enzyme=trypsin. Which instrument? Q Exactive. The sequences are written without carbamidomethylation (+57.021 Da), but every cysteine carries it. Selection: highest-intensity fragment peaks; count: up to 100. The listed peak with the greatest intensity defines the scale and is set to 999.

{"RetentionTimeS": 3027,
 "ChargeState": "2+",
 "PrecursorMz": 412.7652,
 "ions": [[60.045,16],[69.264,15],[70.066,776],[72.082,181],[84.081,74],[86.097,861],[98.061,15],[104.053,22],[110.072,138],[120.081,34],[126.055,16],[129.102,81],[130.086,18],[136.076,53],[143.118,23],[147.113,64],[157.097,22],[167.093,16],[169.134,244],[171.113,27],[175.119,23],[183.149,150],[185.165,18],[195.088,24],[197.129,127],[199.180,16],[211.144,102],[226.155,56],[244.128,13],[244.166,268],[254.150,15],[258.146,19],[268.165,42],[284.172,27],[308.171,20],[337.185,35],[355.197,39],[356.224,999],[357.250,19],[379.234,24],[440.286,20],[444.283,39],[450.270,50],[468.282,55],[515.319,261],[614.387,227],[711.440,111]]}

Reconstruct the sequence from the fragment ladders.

The neutral mass is 823.516 Da for the 2+ precursor at m/z 412.7652.

y ladder as read from the C-terminus, with water plus a proton (19.018) as the base:
y1 147.113: +128.095 = K
y2 244.166: +97.053 = P
y3 357.250: +113.084 = L/I
y4 444.283: +87.033 = S
y5 515.319: +71.036 = A
y6 614.387: +99.068 = V
y7 711.440: +97.053 = P
The gap from the last y ion to the whole peptide (MH+) is 113.08, which corresponds to L/I

Beginning at a proton (1.007), read the b ions from the N-terminus:
b2 211.144: +210.137 = a gap (could be L/I + P, in either order)
b? 468.282: +257.138 = a gap (could be E + K, or R + T, in either order)
From the last b ion to the whole peptide (MH+, less water): 338.23 = residues not identified by this step

Matched peptide: LPVASLPK. Calculated mass: 823.517 Da. The masses do not tell L from I, so that choice is not read from the ladders.

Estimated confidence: almost certain
Peak assignments: y1 +K at 147.113, y2 +P at 244.166, y3 +L at 357.250, y4 +S at 444.283, y5 +A at 515.319, y6 +V at 614.387, y7 +P at 711.440, y7^2+ at 356.224, b2 +LP at 211.144, b5 +VAS at 468.282, y1-H2O at 129.102, y1-NH3 at 130.086, y2-H2O at 226.155, b5-H2O at 450.270, a2 at 183.149, a5 at 440.286, VA-CO internal at 143.118, PV-CO internal at 169.134, VA internal at 171.113, PV internal at 197.129, VAS internal at 258.146, PVA internal at 268.165, PVAS internal at 355.197, imm(S) at 60.045, imm(P) at 70.066, imm(V) at 72.082, imm(K-NH3) at 84.081, imm(L/I) at 86.097